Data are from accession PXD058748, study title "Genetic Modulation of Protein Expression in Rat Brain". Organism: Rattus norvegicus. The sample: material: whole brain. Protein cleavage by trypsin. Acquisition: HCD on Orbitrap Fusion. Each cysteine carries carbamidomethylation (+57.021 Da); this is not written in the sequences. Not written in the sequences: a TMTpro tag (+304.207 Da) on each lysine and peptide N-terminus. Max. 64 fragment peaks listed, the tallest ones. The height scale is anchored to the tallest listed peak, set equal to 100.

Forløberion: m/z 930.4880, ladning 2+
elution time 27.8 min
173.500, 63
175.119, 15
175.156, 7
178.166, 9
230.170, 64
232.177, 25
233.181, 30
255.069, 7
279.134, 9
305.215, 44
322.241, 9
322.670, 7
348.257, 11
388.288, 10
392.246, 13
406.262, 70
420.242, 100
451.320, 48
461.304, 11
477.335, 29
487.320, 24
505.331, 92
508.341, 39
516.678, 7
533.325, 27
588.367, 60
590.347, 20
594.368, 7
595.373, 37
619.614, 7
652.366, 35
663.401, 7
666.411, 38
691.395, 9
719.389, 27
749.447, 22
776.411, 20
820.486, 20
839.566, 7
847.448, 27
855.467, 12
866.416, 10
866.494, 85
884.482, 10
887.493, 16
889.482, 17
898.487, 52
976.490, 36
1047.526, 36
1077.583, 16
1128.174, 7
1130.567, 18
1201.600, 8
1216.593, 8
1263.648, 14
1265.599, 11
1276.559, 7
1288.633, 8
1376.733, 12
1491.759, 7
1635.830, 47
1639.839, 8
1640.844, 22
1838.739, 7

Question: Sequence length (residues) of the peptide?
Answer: It contains 13 residues.

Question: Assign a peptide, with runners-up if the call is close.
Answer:
- DLGEGAEAM(ox)ASGK (prob. 0.99)

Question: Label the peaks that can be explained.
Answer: y1 at 451.32, y2 at 508.34, y3 at 595.37, y4 at 666.41, y6 at 884.48, b1 at 420.24, b2 at 533.33, b3 at 590.35, b4 at 719.39, b5 at 776.41, b6 at 847.45, b7 at 976.49, b8 at 1047.53, b10 at 1265.60, y5-CH4SO at 749.45, y6-CH4SO at 820.49, y9-CH4SO at 1077.58, y11-CH4SO at 1263.65, y12-CH4SO at 1376.73, b9-CH4SO at 1130.57, b10-CH4SO at 1201.60, b11-CH4SO at 1288.63, a1 at 392.25, a2 at 505.33, a4 at 691.40, prec-CH4SO²⁺ at 898.49, cleaved tag at 305.22

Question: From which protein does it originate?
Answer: Chloride intracellular channel protein 6 (Clic6, Q811Q2), residues 49 to 61.

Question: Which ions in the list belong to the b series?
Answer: b1, b2, b3, b4, b5, b6, b7, b8 and b10.

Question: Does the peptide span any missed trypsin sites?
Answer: Missed cleavages: none.

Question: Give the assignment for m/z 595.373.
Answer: You are looking at y3 at m/z 595.373, which corresponds to the last 3 residues (SGK), charge 1+.